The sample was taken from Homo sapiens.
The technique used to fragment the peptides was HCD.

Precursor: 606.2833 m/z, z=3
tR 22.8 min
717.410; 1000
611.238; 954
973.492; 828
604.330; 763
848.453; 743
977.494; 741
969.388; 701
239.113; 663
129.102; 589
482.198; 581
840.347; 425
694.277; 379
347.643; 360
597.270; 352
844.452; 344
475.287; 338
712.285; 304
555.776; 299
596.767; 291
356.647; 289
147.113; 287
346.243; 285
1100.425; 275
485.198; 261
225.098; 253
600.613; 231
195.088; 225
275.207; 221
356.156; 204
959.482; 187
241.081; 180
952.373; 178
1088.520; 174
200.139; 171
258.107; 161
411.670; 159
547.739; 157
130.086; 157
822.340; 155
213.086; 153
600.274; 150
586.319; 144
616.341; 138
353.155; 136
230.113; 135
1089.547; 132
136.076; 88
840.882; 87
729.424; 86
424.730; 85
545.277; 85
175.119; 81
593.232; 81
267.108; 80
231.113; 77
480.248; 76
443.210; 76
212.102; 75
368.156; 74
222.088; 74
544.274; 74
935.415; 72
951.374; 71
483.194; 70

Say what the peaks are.
m/z 129.102: y1-H2O
m/z 130.086: y1-NH3
m/z 147.113: y1
m/z 200.139: internal AK
m/z 212.102: internal TQ-H2O
m/z 225.098: b2
m/z 230.113: internal TQ
m/z 258.107: internal QE
m/z 275.207: y2
m/z 346.243: y3
m/z 347.643: b6-H2O++
m/z 353.155: b3
m/z 356.647: b6++
m/z 411.670: b7-H2O++
m/z 424.730: y7++
m/z 443.210: internal LEEA
m/z 475.287: y4
m/z 480.248: y8-H2O++
m/z 482.198: b4
m/z 485.198: b8++
m/z 544.274: y9-H2O++
m/z 586.319: y5-H2O
m/z 593.232: b5-H2O
m/z 600.274: precursor-H2O+++
m/z 600.613: precursor-NH3+++
m/z 604.330: y5
m/z 611.238: b5
m/z 694.277: b6-H2O
m/z 712.285: b6
m/z 717.410: y6
m/z 822.340: b7-H2O
m/z 840.347: b7
m/z 848.453: y7
m/z 951.374: b8-H2O
m/z 959.482: y8-H2O
m/z 969.388: b8
m/z 977.494: y8
m/z 1088.520: y9-NH3
m/z 1100.425: b9

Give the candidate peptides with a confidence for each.
HSQEETQEMLEEAKK 99%

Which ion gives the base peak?
mz=717.410; ion=y6; description=the last 6 residues (LEEAKK), charge 1+

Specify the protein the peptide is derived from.
Prefoldin subunit 4 (PFDN4, Q9NQP4), residues 78 to 92.

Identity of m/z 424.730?
That peak, m/z 424.730, is y7++: the last 7 residues (MLEEAKK), charge 2+.